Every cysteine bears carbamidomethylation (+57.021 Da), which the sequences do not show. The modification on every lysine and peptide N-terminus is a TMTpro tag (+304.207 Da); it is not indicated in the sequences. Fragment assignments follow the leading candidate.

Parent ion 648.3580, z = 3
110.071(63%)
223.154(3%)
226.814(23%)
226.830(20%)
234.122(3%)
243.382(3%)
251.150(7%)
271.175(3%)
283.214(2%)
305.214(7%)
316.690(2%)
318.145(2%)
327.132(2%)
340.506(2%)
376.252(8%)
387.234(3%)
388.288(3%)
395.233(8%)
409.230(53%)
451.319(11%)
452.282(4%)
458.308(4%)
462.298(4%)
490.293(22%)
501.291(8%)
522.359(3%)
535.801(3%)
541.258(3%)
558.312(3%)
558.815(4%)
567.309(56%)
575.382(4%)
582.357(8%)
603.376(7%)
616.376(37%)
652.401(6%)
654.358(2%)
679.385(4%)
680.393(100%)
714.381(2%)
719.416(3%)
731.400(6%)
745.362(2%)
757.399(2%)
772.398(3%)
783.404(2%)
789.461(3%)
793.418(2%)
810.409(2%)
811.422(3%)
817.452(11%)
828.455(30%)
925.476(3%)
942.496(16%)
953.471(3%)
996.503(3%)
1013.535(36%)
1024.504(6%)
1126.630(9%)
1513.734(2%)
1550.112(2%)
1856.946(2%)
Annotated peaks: 458.308 y4; 616.376 y6 +GT; 731.400 y7 +D; 828.455 y8 +P; 942.496 y9 +N; 1013.535 y10 +A; 1126.630 y11 +I; 452.282 b1 +F; 567.309 b2 +D; 680.393 b3 +L; 817.452 b4 +H; 409.230 b4++; 501.291 b6++ +IA; 558.312 b7++ +N; 271.175 y2-NH3; 714.381 y7-NH3; 811.422 y8-NH3; 925.476 y9-NH3; 996.503 y10-NH3; 652.401 a3; 789.461 a4; 223.154 int. LH-CO; 251.150 int. LH; 327.132 int. NPD; 541.258 int. PDGTGL; 110.071 imm(H); 305.214 whole tag; 558.815 b7++ iso1
Possible sequences:
#1 FDLHIANPDGTGLLR (99%)
Modifications: only the fixed ones | Calculated mass: 1942.0597 Da | Intensity explained: 73% | Bonds covered: 10 of 14 | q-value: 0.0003 | Organism: Bdellovibrio bacteriovorus | Precursor neutral mass: 1942.052 Da | Order not fixed by the main ion series: G10-T11, G12-R15

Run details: The sample is from Bdellovibrio bacteriovorus HD100. The sample: strain: HD100 and K-12 MG1655; material: cell pellet; genotype: wild type; medium: Ca/HEPES buffer. Digest: trypsin. The instrument in this experiment was Orbitrap Fusion Lumos.